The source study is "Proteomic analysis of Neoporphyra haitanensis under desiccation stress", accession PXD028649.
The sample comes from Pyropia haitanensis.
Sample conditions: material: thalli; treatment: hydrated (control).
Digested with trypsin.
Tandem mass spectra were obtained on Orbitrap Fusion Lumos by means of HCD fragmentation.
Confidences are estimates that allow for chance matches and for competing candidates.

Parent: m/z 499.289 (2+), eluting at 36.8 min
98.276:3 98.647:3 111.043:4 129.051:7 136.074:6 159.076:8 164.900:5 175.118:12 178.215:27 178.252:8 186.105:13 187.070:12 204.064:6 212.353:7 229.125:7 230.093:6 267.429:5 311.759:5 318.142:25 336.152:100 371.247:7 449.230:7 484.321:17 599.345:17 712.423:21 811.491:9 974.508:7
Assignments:
m/z 175.12: y1 +R
m/z 484.32: y4 +LPV
m/z 599.35: y5 +D
m/z 712.42: y6 +L
m/z 811.49: y7 +V
m/z 187.07: b2 +GE
m/z 159.08: a2
Peptide candidates: {"GEVLDLPVR": "55%", "DAVLDVPLR": "40%"}
Another sequence also explains some of the peaks.
Measured neutral mass: 996.563 Da